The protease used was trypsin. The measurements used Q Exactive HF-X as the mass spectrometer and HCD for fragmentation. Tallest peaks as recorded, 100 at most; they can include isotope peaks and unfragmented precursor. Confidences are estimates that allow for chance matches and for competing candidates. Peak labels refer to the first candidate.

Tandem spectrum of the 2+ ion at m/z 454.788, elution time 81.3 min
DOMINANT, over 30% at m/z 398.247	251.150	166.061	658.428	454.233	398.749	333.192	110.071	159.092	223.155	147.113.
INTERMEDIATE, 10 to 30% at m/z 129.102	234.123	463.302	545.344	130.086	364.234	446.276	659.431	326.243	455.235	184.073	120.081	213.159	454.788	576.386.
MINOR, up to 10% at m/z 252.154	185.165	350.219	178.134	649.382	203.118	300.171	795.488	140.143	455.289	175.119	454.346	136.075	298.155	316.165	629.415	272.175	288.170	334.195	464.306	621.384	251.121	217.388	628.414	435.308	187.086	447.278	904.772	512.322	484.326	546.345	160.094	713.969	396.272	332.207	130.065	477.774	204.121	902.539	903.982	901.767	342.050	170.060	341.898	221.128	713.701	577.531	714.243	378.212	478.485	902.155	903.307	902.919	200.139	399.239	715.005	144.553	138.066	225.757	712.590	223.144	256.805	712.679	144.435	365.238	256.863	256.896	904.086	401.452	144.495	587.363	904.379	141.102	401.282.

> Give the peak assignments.
175.119 -> y1, 545.344 -> y4, 658.428 -> y5, 795.488 -> y6, 398.247 -> y6(2+), 251.150 -> b2, 364.234 -> b3, 621.384 -> b5, 223.155 -> a2, 446.276 -> precursor-NH3(2+), 454.788 -> precursor(2+), 110.071 -> imm(H), 252.154 -> b2 iso1, 365.238 -> b3 iso1, 398.749 -> y6(2+) iso1, 455.289 -> precursor(2+) iso1, 546.345 -> y4 iso1, 659.431 -> y5 iso1

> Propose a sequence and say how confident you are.
LHLEKIR
Match probability: 0.95
Also possible: none found

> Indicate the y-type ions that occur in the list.
y1, y4, y5 and y6.